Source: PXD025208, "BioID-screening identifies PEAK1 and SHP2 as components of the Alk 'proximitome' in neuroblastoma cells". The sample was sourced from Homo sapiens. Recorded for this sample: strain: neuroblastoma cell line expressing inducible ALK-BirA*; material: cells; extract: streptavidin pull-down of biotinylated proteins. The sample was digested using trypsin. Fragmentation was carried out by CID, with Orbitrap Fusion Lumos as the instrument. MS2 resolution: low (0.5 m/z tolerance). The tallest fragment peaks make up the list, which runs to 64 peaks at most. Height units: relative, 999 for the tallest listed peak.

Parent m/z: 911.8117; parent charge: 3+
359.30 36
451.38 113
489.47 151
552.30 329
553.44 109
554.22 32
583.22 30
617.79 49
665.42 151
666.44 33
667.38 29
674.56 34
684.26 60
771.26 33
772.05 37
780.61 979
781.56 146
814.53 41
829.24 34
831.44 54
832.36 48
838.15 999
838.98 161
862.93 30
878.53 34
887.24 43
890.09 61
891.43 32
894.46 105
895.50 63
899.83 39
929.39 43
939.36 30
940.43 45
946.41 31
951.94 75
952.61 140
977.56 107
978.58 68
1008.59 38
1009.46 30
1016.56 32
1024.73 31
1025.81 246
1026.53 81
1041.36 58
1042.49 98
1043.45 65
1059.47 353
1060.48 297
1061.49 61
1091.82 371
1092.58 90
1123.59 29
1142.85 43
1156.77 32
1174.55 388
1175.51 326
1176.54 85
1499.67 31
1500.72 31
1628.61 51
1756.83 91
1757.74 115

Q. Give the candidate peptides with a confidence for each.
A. LLDNEVFDLDPDLQEPSQITK[TMTpro]
Confidence: 99%

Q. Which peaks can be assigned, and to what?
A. {"y1": 451.38, "y6++": 489.47, "y2": 552.30, "y2 iso1": 553.44, "y8++": 617.79, "y3": 665.42, "y3 iso1": 666.44, "y9++": 674.56, "b6": 684.26, "y11++": 780.61, "b7": 831.44, "y12++": 838.15, "y13++": 894.46, "b8-NH3": 929.39, "b8": 946.41, "y14++": 951.94, "y6": 977.56, "y6 iso1": 978.58, "y15-H2O++": 1016.56, "y15++": 1025.81, "b9-NH3": 1042.49, "b9-NH3 iso1": 1043.45, "b9": 1059.47, "b9 iso1": 1060.48, "b19++": 1091.82, "b10": 1174.55, "b10 iso1": 1175.51, "b13": 1499.67, "b13 iso1": 1500.72, "b15": 1756.83, "b15 iso1": 1757.74}

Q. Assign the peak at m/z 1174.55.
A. m/z 1174.55 corresponds to b10, i.e. the first 10 residues (LLDNEVFDLD), charge 1+.

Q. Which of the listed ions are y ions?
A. y1, y2, y3, y6, y8, y9, y11, y12, y13, y14 and y15.